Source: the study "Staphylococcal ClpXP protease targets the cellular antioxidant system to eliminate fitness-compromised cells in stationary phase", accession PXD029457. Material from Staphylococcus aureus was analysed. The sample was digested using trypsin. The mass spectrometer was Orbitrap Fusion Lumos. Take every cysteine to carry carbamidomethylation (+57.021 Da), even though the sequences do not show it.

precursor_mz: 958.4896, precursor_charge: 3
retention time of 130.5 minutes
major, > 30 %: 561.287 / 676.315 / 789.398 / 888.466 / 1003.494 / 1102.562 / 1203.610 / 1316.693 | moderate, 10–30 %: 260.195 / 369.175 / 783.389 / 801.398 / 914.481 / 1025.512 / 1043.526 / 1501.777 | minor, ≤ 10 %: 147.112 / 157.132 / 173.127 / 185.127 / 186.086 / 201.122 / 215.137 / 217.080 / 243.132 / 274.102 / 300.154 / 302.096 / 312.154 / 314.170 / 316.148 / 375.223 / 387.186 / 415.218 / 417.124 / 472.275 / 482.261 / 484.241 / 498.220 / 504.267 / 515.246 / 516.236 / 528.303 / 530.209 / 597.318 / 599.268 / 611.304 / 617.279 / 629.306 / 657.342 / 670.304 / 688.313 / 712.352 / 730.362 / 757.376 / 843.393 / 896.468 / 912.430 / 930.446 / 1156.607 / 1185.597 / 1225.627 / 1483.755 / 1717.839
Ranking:
1. LADSIETALELSEGQLTVDVIDGEDLK [high]
Modifications: none
Precursor mass error: +1.0 ppm
Matched intensity: 89%
Cleavages seen: 22 of 26
From protein: UvrABC system protein A (uvrA, P63382)
Taxon: Staphylococcus aureus
Measured neutral mass: 2872.447 Da
Order not shown by the fragments: L1-A2, I5-E6, S12-E13, G14-Q15
Annotated peaks: y1 +K at 147.11, y2 +L at 260.20, y3 +D at 375.22, y4 +E at 504.27, y5 +G at 561.29, y6 +D at 676.32, y7 +I at 789.40, y8 +V at 888.47, y9 +D at 1003.49, y10 +V at 1102.56, y11 +T at 1203.61, y12 +L at 1316.69, y14 +GQ at 1501.78, y16 +SE at 1717.84, b2 +LA at 185.13, b3 +D at 300.15, b4 +S at 387.19, b6 +IE at 629.31, b7 +T at 730.36, b8 +A at 801.40, b9 +L at 914.48, b10 +E at 1043.53, b11 +L at 1156.61, y11-18 at 1185.60, y14-18 at 1483.76, b4-18 at 369.18, b5-18 at 482.26, b6-18 at 611.30, b7-18 at 712.35, b8-18 at 783.39, b9-18 at 896.47, b10-18 at 1025.51, b12-18 at 1225.63, a2 at 157.13, int. SI-28 at 173.13, int. GQ at 186.09, int. SI at 201.12, int. LT at 215.14, int. SE at 217.08, int. IE at 243.13, int. ADS at 274.10, int. DGE at 302.10, int. ALE at 314.17, int. DSI at 316.15, int. IETA at 415.22, int. DGED at 417.12